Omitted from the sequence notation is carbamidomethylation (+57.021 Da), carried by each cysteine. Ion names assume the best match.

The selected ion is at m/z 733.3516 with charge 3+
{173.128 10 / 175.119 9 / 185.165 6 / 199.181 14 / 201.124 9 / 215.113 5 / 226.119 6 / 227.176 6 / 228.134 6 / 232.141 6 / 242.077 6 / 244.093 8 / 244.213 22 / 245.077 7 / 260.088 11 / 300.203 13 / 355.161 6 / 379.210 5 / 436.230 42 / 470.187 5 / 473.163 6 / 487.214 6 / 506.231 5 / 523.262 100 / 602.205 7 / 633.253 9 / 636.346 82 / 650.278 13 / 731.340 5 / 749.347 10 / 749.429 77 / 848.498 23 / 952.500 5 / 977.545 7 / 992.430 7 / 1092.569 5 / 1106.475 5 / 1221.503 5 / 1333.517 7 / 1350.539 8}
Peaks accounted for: [(523.262, "y5"), (636.346, "y6"), (749.429, "y7"), (436.230, "y4"), (848.498, "y8"), (199.181, "internal LI-CO"), (650.278, "b6"), (260.088, "b3"), (749.347, "b7"), (173.128, "internal SL-CO"), (633.253, "b6-NH3"), (201.124, "internal SL"), (175.119, "y1"), (1350.539, "b12"), (244.093, "internal NE"), (245.077, "internal DE"), (977.545, "y9"), (1333.517, "b12-NH3"), (992.430, "b9"), (228.134, "internal LN"), (232.141, "y2"), (473.163, "internal NEND"), (487.214, "b5"), (242.077, "b3-H2O"), (227.176, "internal LI"), (355.161, "b4-H2O"), (379.210, "y3"), (1092.569, "y10"), (215.113, "y2-NH3"), (1221.503, "b11"), (1106.475, "b10"), (506.231, "y5-NH3"), (470.187, "b5-NH3"), (731.340, "b7-H2O")]
First choice: DGSLNYVNENDEVLISGFGR
Reliability: 99%
Modifications: none
Monoisotopic mass: 2197.0287 Da
Precursor mass error: +1.9 ppm
Cleavages seen: 15 of 19
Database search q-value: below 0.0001
Protein match: 40S ribosomal protein S23, putative (EHI_020310, C4M5B7)
Location: 86-105
Measured neutral mass: 2197.033 Da
Order not shown by the fragments: D1-S3, L4-N5, N8-E9

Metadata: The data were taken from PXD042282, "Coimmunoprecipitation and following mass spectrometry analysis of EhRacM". Species of origin: Entamoeba histolytica HM-1:IMSS. Digestion: trypsin. Instrument = Orbitrap Fusion Lumos.